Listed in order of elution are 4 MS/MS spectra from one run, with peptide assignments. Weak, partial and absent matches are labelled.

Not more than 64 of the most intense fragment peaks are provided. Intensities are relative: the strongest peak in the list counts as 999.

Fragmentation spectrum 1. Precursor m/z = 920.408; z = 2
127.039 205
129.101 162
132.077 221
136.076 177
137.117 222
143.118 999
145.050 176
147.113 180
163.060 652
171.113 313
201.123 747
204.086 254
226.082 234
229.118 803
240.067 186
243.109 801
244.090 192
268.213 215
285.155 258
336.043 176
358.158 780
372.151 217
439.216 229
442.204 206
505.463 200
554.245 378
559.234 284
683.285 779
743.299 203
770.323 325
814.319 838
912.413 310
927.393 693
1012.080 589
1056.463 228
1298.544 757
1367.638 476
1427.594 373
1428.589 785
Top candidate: AVNQENEQLMEDYEK (confidence 0.99)
Calculated monoisotopic mass: 1838.7993 Da
Matched peaks: 129.101 [y_1-H2O]; 136.076 [Y immonium]; 143.118 [a_2]; 147.113 [y_1]; 171.113 [b_2]; 285.155 [b_3]; 372.151 [int NQE]; 439.216 [y_3]; 554.245 [y_4]; 683.285 [y_5]; 814.319 [y_6]; 1298.544 [y_10]; 1427.594 [y_11]

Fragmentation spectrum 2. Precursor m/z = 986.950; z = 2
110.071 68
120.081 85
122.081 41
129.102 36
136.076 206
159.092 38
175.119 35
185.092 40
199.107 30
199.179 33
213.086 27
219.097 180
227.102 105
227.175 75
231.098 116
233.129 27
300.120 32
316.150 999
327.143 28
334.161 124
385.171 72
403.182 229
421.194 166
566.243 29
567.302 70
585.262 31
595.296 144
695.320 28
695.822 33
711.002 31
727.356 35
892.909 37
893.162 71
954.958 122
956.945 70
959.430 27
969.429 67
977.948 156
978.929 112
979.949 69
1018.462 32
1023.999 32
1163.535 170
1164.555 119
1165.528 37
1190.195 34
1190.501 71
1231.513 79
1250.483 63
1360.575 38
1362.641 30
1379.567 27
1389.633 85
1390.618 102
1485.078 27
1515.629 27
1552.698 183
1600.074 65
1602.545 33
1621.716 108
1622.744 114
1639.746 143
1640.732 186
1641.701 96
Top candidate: [Acetyl]-YQSYRHQAEFSMSPVT (confidence 0.60) or NVPNC[Carbamidomethyl]GRGYHLNEEGTR (confidence 0.05) or other (confidence 0.35)
More than one sequence is compatible with the scan.
Matched peaks for the first candidate: 110.071 [H immonium]; 120.081 [F immonium]; 136.076 [Y immonium]; 695.320 [y_12++]; 695.822 [y_12++ M+1]; 977.948 [p-H2O++]; 1389.633 [y_12]; 1552.698 [y_13]; 1621.716 [y_14-H2O]; 1622.744 [y_14-NH3]; 1639.746 [y_14]

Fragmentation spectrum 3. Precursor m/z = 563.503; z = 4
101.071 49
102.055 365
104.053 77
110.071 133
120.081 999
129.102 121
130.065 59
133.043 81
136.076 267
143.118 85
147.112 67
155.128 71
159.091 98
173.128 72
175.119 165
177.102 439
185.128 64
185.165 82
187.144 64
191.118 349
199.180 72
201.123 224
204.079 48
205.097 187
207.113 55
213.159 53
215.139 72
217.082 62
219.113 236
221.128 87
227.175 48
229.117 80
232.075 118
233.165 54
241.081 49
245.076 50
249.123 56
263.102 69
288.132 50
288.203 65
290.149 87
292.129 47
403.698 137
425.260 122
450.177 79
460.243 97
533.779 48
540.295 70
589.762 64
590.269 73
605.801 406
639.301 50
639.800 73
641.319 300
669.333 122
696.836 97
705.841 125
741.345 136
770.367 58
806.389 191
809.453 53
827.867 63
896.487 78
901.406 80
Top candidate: AFAC[Carbamidomethyl]FDEEASGFIHEDHLR (confidence 0.99)
Calculated monoisotopic mass: 2249.9800 Da
Matched peaks: 102.055 [E immonium]; 110.071 [H immonium]; 120.081 [F immonium]; 133.043 [C(cam) immonium]; 175.119 [y_1]; 177.102 [int GF-CO]; 191.118 [a_2]; 204.079 [int AC[Carbamidomethyl]-CO]; 205.097 [int GF]; 217.082 [int DE-CO]; 219.113 [b_2]; 232.075 [int AC[Carbamidomethyl]]; 245.076 [int DE]; 263.102 [int FD]; 288.203 [y_2]; 290.149 [b_3]; 292.129 [int SGF]; 403.698 [y_6++]; 425.260 [y_3]; 450.177 [b_4]; 460.243 [y_7++]; 533.779 [y_8++]; 540.295 [y_4]; 605.801 [y_10++]; 641.319 [y_11++]; 669.333 [y_5]; 696.836 [y_12-H2O++]; 705.841 [y_12++]; 770.367 [y_13++]; 806.389 [y_6]; 827.867 [y_14++]; 901.406 [y_15++]

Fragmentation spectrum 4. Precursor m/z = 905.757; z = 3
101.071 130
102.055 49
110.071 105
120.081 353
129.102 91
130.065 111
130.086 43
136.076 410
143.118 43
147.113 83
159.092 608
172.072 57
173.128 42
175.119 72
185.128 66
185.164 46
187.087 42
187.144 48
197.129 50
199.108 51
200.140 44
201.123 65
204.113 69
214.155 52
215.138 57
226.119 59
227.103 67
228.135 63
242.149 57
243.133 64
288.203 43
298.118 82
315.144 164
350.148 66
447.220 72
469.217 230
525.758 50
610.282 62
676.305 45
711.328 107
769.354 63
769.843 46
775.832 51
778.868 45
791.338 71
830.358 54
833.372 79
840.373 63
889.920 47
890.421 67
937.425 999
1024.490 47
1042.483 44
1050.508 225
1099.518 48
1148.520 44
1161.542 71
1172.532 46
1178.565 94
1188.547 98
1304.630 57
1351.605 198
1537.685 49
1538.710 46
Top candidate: GNFAQLGHESFYWQLPETYQGDK (confidence 0.99)
Calculated monoisotopic mass: 2714.2401 Da
Matched peaks: 101.071 [Q immonium]; 102.055 [E immonium]; 110.071 [H immonium]; 120.081 [F immonium]; 129.102 [y_1-H2O]; 130.086 [y_1-NH3]; 136.076 [Y immonium]; 147.113 [y_1]; 159.092 [W immonium]; 172.072 [b_2]; 199.108 [int PE-CO]; 214.155 [int QL-CO]; 227.103 [int PE]; 242.149 [int QL]; 315.144 [int WQ]; 350.148 [int YW]; 447.220 [y_4]; 469.217 [y_8++]; 525.758 [y_9++]; 610.282 [y_5]; 676.305 [b_12++]; 711.328 [y_6]; 769.354 [b_13++]; 833.372 [b_14++]; 840.373 [y_7]; 889.920 [b_15++]; 890.421 [b_15++ M+1]; 937.425 [y_8]; 1050.508 [y_9]; 1099.518 [y_18++]; 1161.542 [y_10-NH3]; 1178.565 [y_10]; 1188.547 [b_11]; 1351.605 [b_12]; 1537.685 [b_13]

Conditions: The sample is from Homo sapiens. The study characterizes the proteome of gland-confined prostate tumors and adjacent non-malignant prostate tissue from formalin-fixed paraffin-embedded radical prostatectomy specimens. Tissue lysates were quantified against a Super-SILAC spike-in standard and fractionated by strong anion exchange; this part holds fractions from four specimens. The sample: material: prostate tissue (FFPE); method: Super-SILAC spike-in, Q Exactive; extract: whole cell protein extract, FASP, SAX fractionated. Fragmented by HCD.